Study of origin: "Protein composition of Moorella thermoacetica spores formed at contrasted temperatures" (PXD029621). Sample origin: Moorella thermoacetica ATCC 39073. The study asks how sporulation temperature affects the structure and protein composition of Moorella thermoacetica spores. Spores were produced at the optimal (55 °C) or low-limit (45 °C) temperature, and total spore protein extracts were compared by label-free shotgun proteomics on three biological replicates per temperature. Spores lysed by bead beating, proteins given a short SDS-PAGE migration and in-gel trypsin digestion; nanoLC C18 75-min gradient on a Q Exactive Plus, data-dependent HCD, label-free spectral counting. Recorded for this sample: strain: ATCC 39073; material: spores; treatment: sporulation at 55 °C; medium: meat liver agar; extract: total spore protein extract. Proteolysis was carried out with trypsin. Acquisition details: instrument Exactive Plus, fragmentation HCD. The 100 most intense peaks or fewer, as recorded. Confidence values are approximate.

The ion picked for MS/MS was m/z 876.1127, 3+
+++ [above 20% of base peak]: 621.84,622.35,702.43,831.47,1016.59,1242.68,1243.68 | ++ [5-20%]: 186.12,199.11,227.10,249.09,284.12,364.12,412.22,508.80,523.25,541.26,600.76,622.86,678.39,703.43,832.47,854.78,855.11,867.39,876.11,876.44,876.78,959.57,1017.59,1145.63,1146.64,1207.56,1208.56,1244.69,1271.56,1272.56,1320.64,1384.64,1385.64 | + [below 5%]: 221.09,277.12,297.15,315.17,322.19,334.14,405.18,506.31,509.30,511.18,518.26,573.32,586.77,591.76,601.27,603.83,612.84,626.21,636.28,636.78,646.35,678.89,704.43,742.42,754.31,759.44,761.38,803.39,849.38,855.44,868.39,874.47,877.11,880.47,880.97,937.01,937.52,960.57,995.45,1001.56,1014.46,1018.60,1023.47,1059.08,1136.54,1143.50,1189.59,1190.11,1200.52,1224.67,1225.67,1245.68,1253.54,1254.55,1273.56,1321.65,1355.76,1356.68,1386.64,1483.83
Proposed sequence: M(+15.99)TDFDKIFEGAIPEGKEPVALFR (confidence 99%)
Modifications: oxidation on M1
Chemical formula: C120H184N28O36S
Mass error: +0.5 ppm
Bonds covered: 18 of 22
Species: Moorella thermoacetica
Residues whose order the peaks leave open: M1-T2, P18-V19, A20-L21, F22-R23
Annotated peaks:
- int. GK, 186.12
- int. PE-CO, 199.11
- a2+, 221.09
- int. PE, 227.10
- b2+, 249.09
- int. FE, 277.12
- int. PEG, 284.12
- int. EGK-H2O, 297.15
- int. EGK, 315.17
- y2+, 322.19
- int. FEG, 334.14
- b3+, 364.12
- int. FEGA, 405.18
- int. PEGK, 412.22
- y4+, 506.31
- y9++, 508.80
- y9++ 13C, 509.30
- b4+, 511.18
- int. PEGKE, 541.26
- y10++, 573.32
- b10-H2O++, 591.76
- b10++, 600.76
- b10++ 13C, 601.27
- y11-H2O++, 612.84
- y11++, 621.84
- y11++ 13C, 622.35
- y11++ 13C2, 622.86
- b5+, 626.21
- b11++, 636.28
- b11++ 13C, 636.78
- y12++, 678.39
- y12++ 13C, 678.89
- y6+, 702.43
- y6+ 13C, 703.43
- y6+ 13C2, 704.43
- y14++, 742.42
- b6+, 754.31
- b7-CH4SO+, 803.39
- y7+, 831.47
- y7+ 13C, 832.47
- b7-H2O+, 849.38
- precursor-CH4SO+++, 854.78
- precursor-CH4SO+++ 13C, 855.11
- precursor-CH4SO+++ 13C2, 855.44
- b7+, 867.39
- b7+ 13C, 868.39
- precursor+++, 876.11
- precursor+++ 13C, 876.44
- precursor+++ 13C2, 876.78
- precursor+++ 13C3, 877.11
- y16++, 880.47
- y16++ 13C, 880.97
- y17++, 937.01
- y17++ 13C, 937.52
- y8+, 959.57
- y8+ 13C, 960.57
- b8+, 1014.46
- y9+, 1016.59
- y9+ 13C, 1017.59
- y9+ 13C2, 1018.60
- b9+, 1143.50
- y10+, 1145.63
- y10+ 13C, 1146.64
- b10+, 1200.52
- b11-CH4SO+, 1207.56
- b11-CH4SO+ 13C, 1208.56
- y11-H2O+, 1224.67
- y11-NH3+, 1225.67
- y11+, 1242.68
- y11+ 13C, 1243.68
- y11+ 13C2, 1244.69
- y11+ 13C3, 1245.68
- b11-H2O+, 1253.54
- b11-H2O+ 13C, 1254.55
- b11+, 1271.56
- b11+ 13C, 1272.56
- b11+ 13C2, 1273.56
- b12-CH4SO+, 1320.64
- b12-CH4SO+ 13C, 1321.65
- y12+, 1355.76
- b12+, 1384.64
- b12+ 13C, 1385.64
- b12+ 13C2, 1386.64
- y14+, 1483.83